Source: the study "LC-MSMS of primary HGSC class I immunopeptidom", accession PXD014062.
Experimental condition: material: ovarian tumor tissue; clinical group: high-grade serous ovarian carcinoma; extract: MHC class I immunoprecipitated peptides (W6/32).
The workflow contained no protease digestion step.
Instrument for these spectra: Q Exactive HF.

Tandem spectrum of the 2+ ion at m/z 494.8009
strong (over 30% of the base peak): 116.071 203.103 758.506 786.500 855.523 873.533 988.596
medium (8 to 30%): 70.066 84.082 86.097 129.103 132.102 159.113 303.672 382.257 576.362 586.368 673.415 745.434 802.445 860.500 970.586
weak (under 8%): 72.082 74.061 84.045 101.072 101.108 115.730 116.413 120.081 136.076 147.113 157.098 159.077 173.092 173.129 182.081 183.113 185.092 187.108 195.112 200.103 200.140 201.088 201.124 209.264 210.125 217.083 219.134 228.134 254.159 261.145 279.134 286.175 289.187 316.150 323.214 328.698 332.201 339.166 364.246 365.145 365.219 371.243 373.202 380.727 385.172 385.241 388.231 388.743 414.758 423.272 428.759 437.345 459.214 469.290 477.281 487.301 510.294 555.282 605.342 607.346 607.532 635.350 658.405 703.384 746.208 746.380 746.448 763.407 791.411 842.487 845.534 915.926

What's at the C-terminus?
Proline, i.e. P.

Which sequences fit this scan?
KPRPPPLSP
Certainty: 99%

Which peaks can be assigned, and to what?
{"116.071": "y1", "203.103": "y2", "510.294": "y5", "607.346": "y6", "860.500": "y8", "382.257": "b3", "576.362": "b5", "673.415": "b6", "786.500": "b7", "873.533": "b8", "185.092": "y2-18", "745.434": "y7-18", "842.487": "y8-18", "364.246": "b3-18", "328.698": "b6-17^2", "385.241": "b7-17^2", "855.523": "b8-18", "428.759": "b8-17^2", "101.108": "a1", "758.506": "a7", "845.534": "a8", "988.596": "p", "173.129": "internal-LS-28", "183.113": "internal-LS-18", "195.112": "internal-PP", "201.124": "internal-LS", "254.159": "internal-PR", "658.405": "internal-PRPPPL", "70.066": "P immonium", "84.082": "K-17 immonium", "86.097": "L/I immonium"}
Probably co-isolated: SVSEVVVNR (2+, m/z 494.78): b2 187.108, y3 388.231, y4 487.301, y5 586.368, y7 802.445